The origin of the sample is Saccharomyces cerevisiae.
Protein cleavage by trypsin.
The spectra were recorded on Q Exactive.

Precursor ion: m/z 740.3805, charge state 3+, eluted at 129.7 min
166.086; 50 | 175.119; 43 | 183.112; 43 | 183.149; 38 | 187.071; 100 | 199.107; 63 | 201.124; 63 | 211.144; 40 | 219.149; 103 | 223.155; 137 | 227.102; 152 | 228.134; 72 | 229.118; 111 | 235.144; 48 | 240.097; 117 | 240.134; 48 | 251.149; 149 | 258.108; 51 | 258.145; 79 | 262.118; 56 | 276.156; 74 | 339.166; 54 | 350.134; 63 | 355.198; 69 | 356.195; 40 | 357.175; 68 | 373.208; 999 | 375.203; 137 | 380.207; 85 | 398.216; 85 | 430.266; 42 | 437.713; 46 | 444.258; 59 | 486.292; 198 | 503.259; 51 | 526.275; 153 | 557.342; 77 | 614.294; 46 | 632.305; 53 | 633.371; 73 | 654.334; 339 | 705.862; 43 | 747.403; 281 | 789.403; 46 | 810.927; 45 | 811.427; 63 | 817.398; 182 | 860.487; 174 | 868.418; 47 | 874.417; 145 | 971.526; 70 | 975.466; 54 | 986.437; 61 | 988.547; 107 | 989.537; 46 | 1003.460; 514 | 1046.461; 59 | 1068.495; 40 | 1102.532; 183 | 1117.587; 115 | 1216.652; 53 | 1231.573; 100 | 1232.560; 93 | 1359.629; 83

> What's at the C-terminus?
The residue is lysine (K).

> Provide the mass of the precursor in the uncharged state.
2218.120 Da; that is (m/z − 1.00728) times 3.

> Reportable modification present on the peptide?
None.

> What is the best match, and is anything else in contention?
* HIFQQYGEVEQINFLPEK (90%)

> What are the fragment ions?
276.156 → y_2 +EK
373.208 → y_3 +P
486.292 → y_4 +L
747.403 → y_6 +NF
860.487 → y_7 +I
988.547 → y_8 +Q
1117.587 → y_9 +E
1216.652 → y_10 +V
251.149 → b_2 +HI
398.216 → b_3 +F
526.275 → b_4 +Q
654.334 → b_5 +Q
817.398 → b_6 +Y
874.417 → b_7 +G
437.713 → b_7(2+)
1003.460 → b_8 +E
1102.532 → b_9 +V
1231.573 → b_10 +E
1359.629 → b_11 +Q
258.145 → y_2-H2O
355.198 → y_3-H2O
971.526 → y_8-NH3
380.207 → b_3-H2O
986.437 → b_8-NH3
223.155 → a_2
789.403 → a_6
975.466 → a_8
183.149 → internal LP-CO
187.071 → internal GE
199.107 → internal PE-CO
201.124 → internal EV-CO
211.144 → internal LP
227.102 → internal PE
228.134 → internal IN
229.118 → internal EV
240.097 → internal EQ-H2O
258.108 → internal EQ
262.118 → internal NF
339.166 → internal VEQ-H2O
350.134 → internal YGE
356.195 → internal QIN
357.175 → internal VEQ
375.203 → internal INF
503.259 → internal QINF

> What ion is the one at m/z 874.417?
The signal at m/z 874.417 is annotated b_7: the first 7 residues (HIFQQYG), charge 1+.

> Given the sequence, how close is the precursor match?
Calc. m/z 740.3759, error +6.2 ppm.

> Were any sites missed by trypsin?
No.